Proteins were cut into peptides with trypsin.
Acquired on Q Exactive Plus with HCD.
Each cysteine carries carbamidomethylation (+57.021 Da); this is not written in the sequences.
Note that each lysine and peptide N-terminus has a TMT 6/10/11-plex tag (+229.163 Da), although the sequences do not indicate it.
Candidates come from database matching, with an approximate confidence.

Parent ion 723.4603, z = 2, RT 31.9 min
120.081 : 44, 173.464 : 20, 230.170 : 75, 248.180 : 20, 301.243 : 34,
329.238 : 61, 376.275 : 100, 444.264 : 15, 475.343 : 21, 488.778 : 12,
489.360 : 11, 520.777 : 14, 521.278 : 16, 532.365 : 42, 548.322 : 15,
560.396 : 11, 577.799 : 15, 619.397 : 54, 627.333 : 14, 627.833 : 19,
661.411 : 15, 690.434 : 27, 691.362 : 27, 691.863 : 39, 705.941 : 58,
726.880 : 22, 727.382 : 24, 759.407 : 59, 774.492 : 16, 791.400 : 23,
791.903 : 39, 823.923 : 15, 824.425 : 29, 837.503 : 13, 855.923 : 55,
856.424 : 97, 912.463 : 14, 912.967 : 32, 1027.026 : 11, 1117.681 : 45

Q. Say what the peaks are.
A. 376.275: y1 +K, 548.322: y3 +GN[Deamidated], 661.411: y4 +L, 774.492: y5 +I, 1117.681: y8 +PFV, 329.238: b1 +V, 301.243: a1, 120.081: imm(F), 230.170: cleaved tag

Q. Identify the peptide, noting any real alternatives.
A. VPFVILGN[Deamidated]K [0.98]